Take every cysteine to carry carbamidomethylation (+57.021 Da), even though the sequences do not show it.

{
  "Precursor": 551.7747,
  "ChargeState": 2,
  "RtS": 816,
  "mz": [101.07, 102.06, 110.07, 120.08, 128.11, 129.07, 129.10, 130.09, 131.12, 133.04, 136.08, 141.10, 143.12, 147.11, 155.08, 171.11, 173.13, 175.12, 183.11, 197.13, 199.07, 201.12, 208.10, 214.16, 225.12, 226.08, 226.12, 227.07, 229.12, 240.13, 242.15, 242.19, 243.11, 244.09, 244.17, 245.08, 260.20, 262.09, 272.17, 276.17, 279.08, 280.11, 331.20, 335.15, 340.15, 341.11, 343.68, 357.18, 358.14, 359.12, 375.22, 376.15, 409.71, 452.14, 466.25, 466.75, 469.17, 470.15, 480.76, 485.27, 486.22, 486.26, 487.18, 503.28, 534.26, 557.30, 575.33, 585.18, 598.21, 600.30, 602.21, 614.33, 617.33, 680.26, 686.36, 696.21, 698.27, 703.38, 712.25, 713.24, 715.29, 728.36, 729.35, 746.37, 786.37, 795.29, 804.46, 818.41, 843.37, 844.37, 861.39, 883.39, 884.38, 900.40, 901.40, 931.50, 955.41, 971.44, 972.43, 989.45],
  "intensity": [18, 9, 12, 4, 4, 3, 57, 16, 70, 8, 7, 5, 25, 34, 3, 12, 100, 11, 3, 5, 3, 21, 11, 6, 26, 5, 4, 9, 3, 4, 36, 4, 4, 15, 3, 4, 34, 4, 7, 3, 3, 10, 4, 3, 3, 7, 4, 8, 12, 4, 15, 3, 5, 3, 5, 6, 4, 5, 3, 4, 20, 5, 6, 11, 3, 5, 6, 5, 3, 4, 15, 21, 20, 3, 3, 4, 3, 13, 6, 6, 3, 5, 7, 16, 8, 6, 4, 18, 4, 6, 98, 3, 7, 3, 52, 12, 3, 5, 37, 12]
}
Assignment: LQDENQDLK [99%]
Precursor error: +4.2 ppm | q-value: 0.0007 | Protein: Major antigen-like (LOC116302483, A0A6P8IMP2) | Location: 1578-1586 | Order not shown by the fragments: none
Fragment matches: 101.07 is imm(Q), 102.06 is imm(E), 129.10 is y(1)-H2O, 130.09 is y(1)-NH3, 147.11 is y(1), 214.16 is a(2), 225.12 is b(2)-NH3, 242.15 is b(2), 242.19 is y(2)-H2O, 260.20 is y(2), 340.15 is b(3)-NH3, 341.11 is internal-DEN-H2O, 357.18 is b(3), 358.14 is internal-NQD, 359.12 is internal-DEN, 375.22 is y(3), 485.27 is y(4)-H2O, 486.22 is b(4), 486.26 is y(4)-NH3, 487.18 is internal-QDEN, 503.28 is y(4), 600.30 is y(5)-NH3, 617.33 is y(5), 728.36 is y(6)-H2O, 746.37 is y(6), 844.37 is y(7)-NH3, 861.39 is y(7), 971.44 is y(8)-H2O, 972.43 is y(8)-NH3, 989.45 is y(8)

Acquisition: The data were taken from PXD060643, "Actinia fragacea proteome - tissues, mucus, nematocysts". Derived from Actinia fragacea. Recorded for this sample: extract: SDT buffer protein extract, trypsin digest. enzyme=trypsin. MS instrument: Q Exactive HF | fragmentation: HCD.